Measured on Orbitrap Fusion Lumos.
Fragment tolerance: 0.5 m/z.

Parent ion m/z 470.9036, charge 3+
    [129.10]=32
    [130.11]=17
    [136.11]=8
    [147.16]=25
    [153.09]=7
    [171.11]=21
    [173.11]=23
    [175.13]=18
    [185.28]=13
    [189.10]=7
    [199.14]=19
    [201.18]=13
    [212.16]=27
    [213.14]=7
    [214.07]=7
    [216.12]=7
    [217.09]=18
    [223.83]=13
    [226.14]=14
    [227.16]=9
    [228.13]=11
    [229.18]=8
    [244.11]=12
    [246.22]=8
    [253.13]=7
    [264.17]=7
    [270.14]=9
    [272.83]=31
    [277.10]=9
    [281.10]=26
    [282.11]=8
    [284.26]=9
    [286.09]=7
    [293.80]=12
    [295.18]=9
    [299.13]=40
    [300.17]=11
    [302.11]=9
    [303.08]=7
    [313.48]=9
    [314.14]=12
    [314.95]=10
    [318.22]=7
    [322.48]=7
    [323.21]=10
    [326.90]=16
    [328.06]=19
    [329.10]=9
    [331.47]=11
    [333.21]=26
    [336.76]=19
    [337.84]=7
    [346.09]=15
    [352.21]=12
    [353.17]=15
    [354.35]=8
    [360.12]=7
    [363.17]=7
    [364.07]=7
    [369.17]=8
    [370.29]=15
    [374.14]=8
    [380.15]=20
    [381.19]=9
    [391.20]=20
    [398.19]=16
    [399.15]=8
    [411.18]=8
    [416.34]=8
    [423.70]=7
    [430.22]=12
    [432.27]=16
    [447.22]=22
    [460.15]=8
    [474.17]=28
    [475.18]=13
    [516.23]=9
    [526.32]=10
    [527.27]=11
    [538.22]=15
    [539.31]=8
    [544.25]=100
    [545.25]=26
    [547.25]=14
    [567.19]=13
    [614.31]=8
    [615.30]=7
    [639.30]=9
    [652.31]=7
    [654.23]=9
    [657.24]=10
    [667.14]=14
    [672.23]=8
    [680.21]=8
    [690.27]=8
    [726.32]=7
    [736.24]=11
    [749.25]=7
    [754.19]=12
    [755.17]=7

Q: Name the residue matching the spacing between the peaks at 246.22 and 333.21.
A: Observed 86.99, residue mass 87.03, matched to serine (S).

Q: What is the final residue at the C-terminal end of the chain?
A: K (lysine).

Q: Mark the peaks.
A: 147.16 = y1 +K, 246.22 = y2 +V, 333.21 = y3 +S, 447.22 = y4 +N, 544.25 = y5 +P, 272.83 = y5++, 244.11 = b2 +KD, 391.20 = b3 +F, 538.22 = b4 +M(+15.99), 129.10 = y1-H2O, 228.13 = y2-H2O, 430.22 = y4-NH3, 526.32 = y5-H2O, 527.27 = y5-NH3, 226.14 = b2-H2O, 374.14 = b3-NH3, 216.12 = a2, 363.17 = a3, 545.25 = y5 isotope

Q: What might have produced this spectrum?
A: KDFM(+15.99)ESLPNSVK - very strong